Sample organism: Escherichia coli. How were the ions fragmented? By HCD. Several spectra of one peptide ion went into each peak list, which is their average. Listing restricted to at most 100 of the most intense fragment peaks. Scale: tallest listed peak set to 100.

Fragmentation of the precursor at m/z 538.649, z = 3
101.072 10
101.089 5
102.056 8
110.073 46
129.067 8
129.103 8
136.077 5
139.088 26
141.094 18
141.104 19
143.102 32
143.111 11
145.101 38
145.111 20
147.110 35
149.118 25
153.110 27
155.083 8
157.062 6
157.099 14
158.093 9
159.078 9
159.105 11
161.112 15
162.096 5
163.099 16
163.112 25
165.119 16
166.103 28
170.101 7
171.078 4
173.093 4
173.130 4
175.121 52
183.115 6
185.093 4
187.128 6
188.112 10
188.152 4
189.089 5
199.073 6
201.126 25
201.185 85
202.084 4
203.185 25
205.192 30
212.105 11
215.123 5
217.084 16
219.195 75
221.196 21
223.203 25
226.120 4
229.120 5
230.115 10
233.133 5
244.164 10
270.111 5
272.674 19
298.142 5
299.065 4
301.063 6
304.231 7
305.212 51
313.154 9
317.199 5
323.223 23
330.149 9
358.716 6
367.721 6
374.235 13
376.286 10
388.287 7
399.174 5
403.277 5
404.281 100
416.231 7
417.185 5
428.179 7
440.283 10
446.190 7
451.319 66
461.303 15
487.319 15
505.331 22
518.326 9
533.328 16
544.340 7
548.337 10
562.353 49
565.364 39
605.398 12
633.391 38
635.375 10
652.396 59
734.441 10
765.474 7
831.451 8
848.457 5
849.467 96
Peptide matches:
* [+304.2054]-VTGATDLSNK[+304.2054] | almost certain
Modifications: an iTRAQ 8-plex tag on the N-terminus and an iTRAQ 8-plex tag on K10
Matched intensity: 36%
Bonds covered: 9 of 9
Taxon: Escherichia coli
Residues whose order the peaks leave open: none
Assigned peaks: [(451.319, "y1"), (565.364, "y2"), (652.396, "y3"), (765.474, "y4"), (404.281, "b1"), (505.331, "b2"), (562.353, "b3"), (633.391, "b4"), (734.441, "b5"), (849.467, "b6"), (548.337, "y2-17"), (635.375, "y3-17"), (374.235, "y4-18^2"), (487.319, "b2-18"), (544.340, "b3-18"), (831.451, "b6-18"), (376.286, "a1"), (605.398, "a4"), (212.105, "internal-TGA-18"), (230.115, "internal-TGA"), (305.212, "whole tag")]